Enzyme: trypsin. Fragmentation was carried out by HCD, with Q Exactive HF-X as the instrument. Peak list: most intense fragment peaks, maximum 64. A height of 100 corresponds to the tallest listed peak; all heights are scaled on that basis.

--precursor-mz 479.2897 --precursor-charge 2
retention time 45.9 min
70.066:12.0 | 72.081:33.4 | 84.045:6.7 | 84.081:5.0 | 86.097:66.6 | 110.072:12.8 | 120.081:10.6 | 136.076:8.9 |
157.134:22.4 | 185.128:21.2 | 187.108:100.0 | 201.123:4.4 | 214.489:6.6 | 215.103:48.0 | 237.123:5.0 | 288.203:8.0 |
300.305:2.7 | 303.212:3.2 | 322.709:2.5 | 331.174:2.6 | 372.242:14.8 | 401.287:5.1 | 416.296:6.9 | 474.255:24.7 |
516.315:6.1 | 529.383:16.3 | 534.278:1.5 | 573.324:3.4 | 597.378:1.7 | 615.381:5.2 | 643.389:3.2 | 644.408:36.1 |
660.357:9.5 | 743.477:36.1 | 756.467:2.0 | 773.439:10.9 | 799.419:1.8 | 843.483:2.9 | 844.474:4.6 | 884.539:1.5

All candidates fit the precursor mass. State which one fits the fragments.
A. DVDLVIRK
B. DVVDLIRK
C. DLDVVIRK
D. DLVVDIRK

The answer is DVVDLIRK, option B. Matched b and y ion counts: 5 for A, 8 for B, 2 for C and 2 for D.

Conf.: 0.99
Peaks accounted for: 72.081 -> Imm-V; 84.081 -> Imm-K-NH3; 86.097 -> Imm-L/I; 187.108 -> a2; 215.103 -> b2; 303.212 -> y2; 322.709 -> y5++; 372.242 -> y6++; 416.296 -> y3; 529.383 -> y4; 644.408 -> y5; 743.477 -> y6